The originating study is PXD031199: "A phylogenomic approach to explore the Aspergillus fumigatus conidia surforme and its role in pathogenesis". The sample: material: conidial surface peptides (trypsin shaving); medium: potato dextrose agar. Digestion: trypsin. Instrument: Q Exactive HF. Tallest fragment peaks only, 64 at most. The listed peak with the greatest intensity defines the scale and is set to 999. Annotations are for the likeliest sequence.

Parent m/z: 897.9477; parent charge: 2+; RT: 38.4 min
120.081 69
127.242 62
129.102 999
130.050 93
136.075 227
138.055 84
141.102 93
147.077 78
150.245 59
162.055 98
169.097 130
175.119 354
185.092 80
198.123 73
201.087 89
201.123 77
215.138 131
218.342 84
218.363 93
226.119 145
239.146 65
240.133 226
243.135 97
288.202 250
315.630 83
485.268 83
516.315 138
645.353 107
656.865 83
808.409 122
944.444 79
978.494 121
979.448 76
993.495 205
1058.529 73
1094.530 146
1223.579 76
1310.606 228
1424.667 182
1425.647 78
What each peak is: imm Y (136.075); y1 (175.119); a2 (215.138); b2 (243.135); y2 (288.202); b4 (485.268); y4 (516.315); y5 (645.353); y6 (808.409); y8 (993.495); y9 (1094.530); y10 (1223.579); y11 (1310.606); y12 (1424.667)
Proposed peptide: IEKNSETGQYEVEIR (firm)
Chemical formula: C76H123N21O29
Calculated mass: 1793.8796 Da
Share of listed intensity explained: 42%
Bonds covered: 11 of 14
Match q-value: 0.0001
Observed mass: 1793.881 Da
Termini: one end was not made by the enzyme
Order taken from the database: I1-E2, G8-Q9, V12-E13